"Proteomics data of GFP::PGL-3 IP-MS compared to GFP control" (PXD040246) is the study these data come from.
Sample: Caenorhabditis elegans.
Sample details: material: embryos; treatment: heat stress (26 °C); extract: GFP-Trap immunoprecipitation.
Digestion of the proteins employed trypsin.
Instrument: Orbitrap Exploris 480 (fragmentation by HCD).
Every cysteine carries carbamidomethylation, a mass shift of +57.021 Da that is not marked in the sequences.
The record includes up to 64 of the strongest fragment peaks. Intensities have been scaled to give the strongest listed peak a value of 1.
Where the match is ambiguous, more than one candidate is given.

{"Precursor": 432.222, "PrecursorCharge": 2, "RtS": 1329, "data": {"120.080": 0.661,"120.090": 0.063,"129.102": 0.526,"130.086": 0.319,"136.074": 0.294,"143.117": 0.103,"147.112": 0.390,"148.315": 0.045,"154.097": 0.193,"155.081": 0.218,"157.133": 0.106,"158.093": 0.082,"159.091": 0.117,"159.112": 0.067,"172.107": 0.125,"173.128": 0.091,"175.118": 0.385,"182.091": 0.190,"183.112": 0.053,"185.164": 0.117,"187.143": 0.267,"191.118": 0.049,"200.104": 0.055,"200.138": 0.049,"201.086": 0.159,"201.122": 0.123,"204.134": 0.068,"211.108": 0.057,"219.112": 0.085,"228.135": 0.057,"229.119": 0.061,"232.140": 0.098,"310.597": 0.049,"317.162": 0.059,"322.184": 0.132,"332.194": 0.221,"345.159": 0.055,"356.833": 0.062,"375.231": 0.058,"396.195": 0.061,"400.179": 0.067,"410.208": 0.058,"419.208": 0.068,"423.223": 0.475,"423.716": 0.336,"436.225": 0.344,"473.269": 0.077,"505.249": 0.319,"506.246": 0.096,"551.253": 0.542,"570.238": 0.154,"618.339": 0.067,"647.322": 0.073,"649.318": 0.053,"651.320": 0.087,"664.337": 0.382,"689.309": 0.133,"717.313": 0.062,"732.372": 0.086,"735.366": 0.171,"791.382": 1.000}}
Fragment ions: 175.118 is y(1), 322.184 is y(2), 436.225 is y(3), 551.253 is y(4), 664.337 is y(5), 735.366 is y(6), 200.104 is b(2), 158.093 is y(1)-NH3, 182.091 is b(2)-H2O, 172.107 is a(2), 120.080 is imm. F
Likeliest peptide: QALDNFR
Probability: 99%
Modified residues: none; Theoretical neutral mass: 862.4297 Da; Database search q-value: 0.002; Stretches of unproven order: none